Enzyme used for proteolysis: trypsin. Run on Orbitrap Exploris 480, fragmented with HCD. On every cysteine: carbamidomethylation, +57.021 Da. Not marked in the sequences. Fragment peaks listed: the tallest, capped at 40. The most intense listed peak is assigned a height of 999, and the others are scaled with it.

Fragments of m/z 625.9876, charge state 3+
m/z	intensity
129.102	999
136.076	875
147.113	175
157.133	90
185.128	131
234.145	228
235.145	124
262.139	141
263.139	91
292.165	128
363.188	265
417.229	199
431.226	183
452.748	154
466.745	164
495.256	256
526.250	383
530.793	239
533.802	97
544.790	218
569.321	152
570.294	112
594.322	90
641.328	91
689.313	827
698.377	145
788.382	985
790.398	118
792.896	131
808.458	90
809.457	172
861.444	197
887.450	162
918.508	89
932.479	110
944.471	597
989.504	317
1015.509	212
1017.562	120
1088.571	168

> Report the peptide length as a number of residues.
Residue count: 17.

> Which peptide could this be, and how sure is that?
#1 YKKPTDGAAGVVYYTDK - almost certain

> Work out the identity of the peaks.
{"129.10": "y1-H2O", "136.08": "immonium Y", "147.11": "y1", "235.15": "int(VY-CO)", "262.14": "y2", "263.14": "int(VY)", "292.17": "b2", "363.19": "y3", "431.23": "b8(2+)", "466.75": "b9(2+)", "495.26": "b10(2+)", "526.25": "y4", "544.79": "b11(2+)", "594.32": "b12(2+)", "689.31": "y5", "788.38": "y6", "792.90": "y15(2+)", "861.44": "b8", "887.45": "y7", "932.48": "b9", "944.47": "y8", "989.50": "b10", "1015.51": "y9", "1088.57": "b11"}

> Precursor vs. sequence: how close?
The computed m/z is 625.9878; the error is therefore -0.2 ppm.

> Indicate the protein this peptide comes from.
Cell surface protein (BILFYP9_03248, A0A6N2WDJ3, Bacteroides intestinalis), residues 716 to 732 (shared; other genes: 6).